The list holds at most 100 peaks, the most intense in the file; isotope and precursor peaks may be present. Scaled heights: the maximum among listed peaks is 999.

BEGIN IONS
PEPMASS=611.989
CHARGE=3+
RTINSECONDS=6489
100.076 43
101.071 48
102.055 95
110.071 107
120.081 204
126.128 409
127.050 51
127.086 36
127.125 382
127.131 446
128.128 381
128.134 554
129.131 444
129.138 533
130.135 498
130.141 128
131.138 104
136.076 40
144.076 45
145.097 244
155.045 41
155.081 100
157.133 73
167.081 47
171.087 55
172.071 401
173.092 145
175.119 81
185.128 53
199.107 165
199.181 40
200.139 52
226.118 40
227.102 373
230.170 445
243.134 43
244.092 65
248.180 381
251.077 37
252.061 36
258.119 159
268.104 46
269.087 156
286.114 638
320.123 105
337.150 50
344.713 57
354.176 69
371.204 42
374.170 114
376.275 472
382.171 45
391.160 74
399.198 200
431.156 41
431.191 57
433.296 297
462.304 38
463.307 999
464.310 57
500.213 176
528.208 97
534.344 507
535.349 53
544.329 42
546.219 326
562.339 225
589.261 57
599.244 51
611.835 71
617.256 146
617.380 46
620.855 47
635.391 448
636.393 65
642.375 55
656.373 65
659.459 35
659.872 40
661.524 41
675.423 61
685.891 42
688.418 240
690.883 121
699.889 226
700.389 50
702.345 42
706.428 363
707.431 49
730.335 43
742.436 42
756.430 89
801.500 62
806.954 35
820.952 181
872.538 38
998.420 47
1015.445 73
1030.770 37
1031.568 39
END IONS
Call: NGNLPEFGDAIATASK[TMT6plex] (high, 99%)
Mods: a TMT 6/10/11-plex tag on K16
Calculated monoisotopic mass: 1832.9471 Da
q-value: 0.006
Source protein: Talin-1 (Tln1, P26039)
Protein positions: 1416-1431
Organism: Mus musculus
Order not shown by the fragments: N1-G2, P5-A10
Ion assignments:
| m/z | ion |
|---|---|
| 463.307 | y2 |
| 286.114 | b3 |
| 128.134 | reporter ion |
| 129.138 | reporter ion |
| 534.344 | y3 |
| 130.135 | reporter ion |
| 376.275 | y1 |
| 635.391 | y4 |
| 127.131 | reporter ion |
| 230.170 | cleaved tag |
| 129.131 | reporter ion |
| 126.128 | reporter ion |
| 172.071 | b2 |
| 127.125 | reporter ion |
| 128.128 | reporter ion |
| 227.102 | int. PE |
| 706.428 | y5 |
| 546.219 | int. PEFGD |
| 145.097 | int. AT-CO |
| 688.418 | y5-H2O |
| 120.081 | Imm-F |
| 399.198 | b4 |
| 199.107 | int. PE-CO |
| 258.119 | a3 |
| 269.087 | b3-NH3 |
| 617.256 | int. PEFGDA |
| 173.092 | int. AT |
| 130.141 | reporter ion |
| 374.170 | int. PEF |
| 320.123 | int. FGD |
| 131.138 | reporter ion |
| 155.081 | int. AT-H2O |
| 102.055 | Imm-E |
| 391.160 | int. FGDA |
| 157.133 | int. AI-CO |
| 1015.445 | b10 |
| 244.092 | int. GDA |
| 636.393 | y4 isotope |
| 801.500 | y6-H2O |
| 344.713 | y5-H2O²⁺ |
| 431.191 | int. PEFG |
| 464.310 | y2 isotope |
| 185.128 | int. AI |
| 535.349 | y3 isotope |
| 707.431 | y5 isotope |
| 998.420 | b10-NH3 |
| 268.104 | b3-H2O |
| 617.380 | y4-H2O |
| 382.171 | b4-NH3 |
| 144.076 | a2 |
| 371.204 | a4 |
| 155.045 | b2-NH3 |
| 872.538 | y7-H2O |

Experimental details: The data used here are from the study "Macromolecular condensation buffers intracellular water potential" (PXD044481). Sample source (organism): Mus musculus. Experimental condition: material: primary lung fibroblasts; tmt channels: control, hypoosmotic, hyperosmotic, low temperature, high temperature (duplicates) mixed in one run. Protein cleavage by trypsin. Which instrument and fragmentation? Q Exactive and HCD.